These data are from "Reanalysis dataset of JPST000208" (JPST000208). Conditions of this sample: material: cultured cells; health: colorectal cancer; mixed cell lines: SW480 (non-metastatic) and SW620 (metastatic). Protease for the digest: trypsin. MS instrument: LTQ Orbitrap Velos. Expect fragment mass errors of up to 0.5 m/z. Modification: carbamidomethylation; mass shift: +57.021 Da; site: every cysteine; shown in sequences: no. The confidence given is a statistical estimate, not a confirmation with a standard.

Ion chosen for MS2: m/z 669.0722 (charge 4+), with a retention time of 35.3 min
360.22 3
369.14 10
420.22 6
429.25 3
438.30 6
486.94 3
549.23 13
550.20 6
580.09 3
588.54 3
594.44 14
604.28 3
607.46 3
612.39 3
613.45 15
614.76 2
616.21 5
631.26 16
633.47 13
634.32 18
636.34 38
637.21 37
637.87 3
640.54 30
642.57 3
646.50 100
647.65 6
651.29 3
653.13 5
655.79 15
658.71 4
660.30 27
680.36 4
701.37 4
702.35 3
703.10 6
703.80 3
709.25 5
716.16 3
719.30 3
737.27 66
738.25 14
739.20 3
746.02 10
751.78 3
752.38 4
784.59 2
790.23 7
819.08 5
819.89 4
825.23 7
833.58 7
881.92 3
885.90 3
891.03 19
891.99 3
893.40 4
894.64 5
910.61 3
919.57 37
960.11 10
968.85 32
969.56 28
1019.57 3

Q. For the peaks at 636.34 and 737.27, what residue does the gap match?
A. The gap is 100.93, which matches threonine (T), residue mass 101.05.

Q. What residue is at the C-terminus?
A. R (arginine).

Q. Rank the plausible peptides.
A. SLSHLPLHSSKEDAYDGVTSENMR, 0.98

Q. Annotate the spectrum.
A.
y3	420.22
y4	549.23
y5	636.34
y6	737.27
y6(2+)	369.14
y8	893.40
b16(2+)	891.03
b17(2+)	919.57
b17(3+)	613.45
b18(2+)	968.85
b18(3+)	646.50
y6-H2O	719.30
b18-H2O(2+)	960.11
b11(2+) or b16(3+)	594.44
y4+i	550.20
y6+i	738.25

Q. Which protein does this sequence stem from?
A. Transmembrane protein 106B (TMEM106B, Q9NUM4), residues 4 to 27.

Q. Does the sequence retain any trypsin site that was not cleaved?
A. Uncut after K11; total 1.

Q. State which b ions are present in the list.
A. b16, b17 and b18.